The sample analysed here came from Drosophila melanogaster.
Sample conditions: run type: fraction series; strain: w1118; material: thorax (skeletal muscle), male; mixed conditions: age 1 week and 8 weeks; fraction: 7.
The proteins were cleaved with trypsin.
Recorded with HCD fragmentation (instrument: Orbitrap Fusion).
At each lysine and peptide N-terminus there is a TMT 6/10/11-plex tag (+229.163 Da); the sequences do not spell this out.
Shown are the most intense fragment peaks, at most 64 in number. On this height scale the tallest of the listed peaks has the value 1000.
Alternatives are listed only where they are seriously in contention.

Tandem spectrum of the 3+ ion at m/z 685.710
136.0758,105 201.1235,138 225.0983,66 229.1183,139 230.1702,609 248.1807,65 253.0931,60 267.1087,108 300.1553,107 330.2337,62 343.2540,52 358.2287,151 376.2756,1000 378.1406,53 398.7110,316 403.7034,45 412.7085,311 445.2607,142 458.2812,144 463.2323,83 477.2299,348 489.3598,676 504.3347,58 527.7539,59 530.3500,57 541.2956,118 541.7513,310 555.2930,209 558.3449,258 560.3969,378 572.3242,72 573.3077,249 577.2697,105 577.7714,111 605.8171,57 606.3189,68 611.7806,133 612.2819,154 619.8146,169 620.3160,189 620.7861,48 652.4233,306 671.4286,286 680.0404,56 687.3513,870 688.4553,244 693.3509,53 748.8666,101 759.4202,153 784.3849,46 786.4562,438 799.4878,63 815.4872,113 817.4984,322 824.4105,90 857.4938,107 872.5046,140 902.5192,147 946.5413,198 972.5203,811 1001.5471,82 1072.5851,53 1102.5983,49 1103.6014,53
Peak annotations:
y1 +K 376.2756
y2 +L 489.3598
y3 +A 560.3969
y4 +Q 688.4553
y5 +E 817.4984
y6 +E 946.5413
b1 +Q 358.2287
b2 +S 445.2607
b3 +L 558.3449
b4 +I 671.4286
b5 +D 786.4562
b6 +A 857.4938
b7 +D 972.5203
b8²⁺ +H 555.2930
b9²⁺ +E 619.8146
y5-H2O 799.4878
a1 330.2337
a3 530.3500
SL internal 201.1235
DH-CO internal 225.0983
ID internal 229.1183
DH internal 253.0931
HE internal 267.1087
IDA internal 300.1553
tag ion 230.1702
b9²⁺ isotope 620.3160
Candidates, best first:
1. QSLIDADHEEQALK 99%
Calculated mass: 2054.1050 Da; Share of listed intensity explained: 57%; Cleavages seen: 13 of 13; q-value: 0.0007; Residues whose order the peaks leave open: none